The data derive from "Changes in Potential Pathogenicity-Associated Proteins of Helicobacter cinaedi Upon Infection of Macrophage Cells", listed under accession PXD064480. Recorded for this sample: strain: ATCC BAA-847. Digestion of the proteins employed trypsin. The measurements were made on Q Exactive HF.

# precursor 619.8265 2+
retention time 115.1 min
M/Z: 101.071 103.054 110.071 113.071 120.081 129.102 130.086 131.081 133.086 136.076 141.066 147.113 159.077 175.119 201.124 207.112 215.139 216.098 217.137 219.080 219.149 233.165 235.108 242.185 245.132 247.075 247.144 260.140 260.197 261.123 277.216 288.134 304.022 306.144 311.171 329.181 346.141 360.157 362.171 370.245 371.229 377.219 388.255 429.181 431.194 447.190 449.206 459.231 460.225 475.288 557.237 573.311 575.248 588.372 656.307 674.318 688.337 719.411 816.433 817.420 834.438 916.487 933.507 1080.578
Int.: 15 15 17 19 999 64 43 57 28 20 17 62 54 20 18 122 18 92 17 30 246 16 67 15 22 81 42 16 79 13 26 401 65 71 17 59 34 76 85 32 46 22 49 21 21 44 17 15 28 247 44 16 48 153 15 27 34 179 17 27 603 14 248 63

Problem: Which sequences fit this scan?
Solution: ASFVDMLSQIK
Reliability: 0.99

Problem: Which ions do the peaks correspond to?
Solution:
101.071,imm(Q)
120.081,imm(F)
129.102,y1-H2O
130.086,y1-NH3
131.081,a2
141.066,b2-H2O
147.113,y1
159.077,b2
201.124,internal-LS
207.112,internal-SF-CO
216.098,internal-SQ
217.137,internal-ML-CO
219.080,internal-DM-CO
219.149,internal-FV-CO
235.108,internal-SF
242.185,y2-H2O
245.132,internal-ML
247.075,internal-DM
247.144,internal-FV
260.197,y2
288.134,b3-H2O
306.144,b3
311.171,internal-LSQ-H2O
329.181,internal-LSQ
346.141,internal-VDM
360.157,internal-DML
362.171,internal-FVD
370.245,y3-H2O
371.229,y3-NH3
388.255,y3
447.190,internal-DMLS
449.206,internal-SFVD
460.225,internal-MLSQ
475.288,y4
588.372,y5
719.411,y6
816.433,y7-H2O
834.438,y7
916.487,y8-NH3
933.507,y8
1080.578,y9

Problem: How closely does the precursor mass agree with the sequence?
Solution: By calculation the m/z is 619.8261, which means an error of +0.6 ppm.

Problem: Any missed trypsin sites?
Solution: Missed sites: 0.

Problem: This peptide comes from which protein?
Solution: Flagellar hook protein FlgE (flgE, A0AAI8QG01), residues 39 to 49.

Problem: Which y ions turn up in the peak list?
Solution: y1, y2, y3, y4, y5, y6, y7, y8 and y9.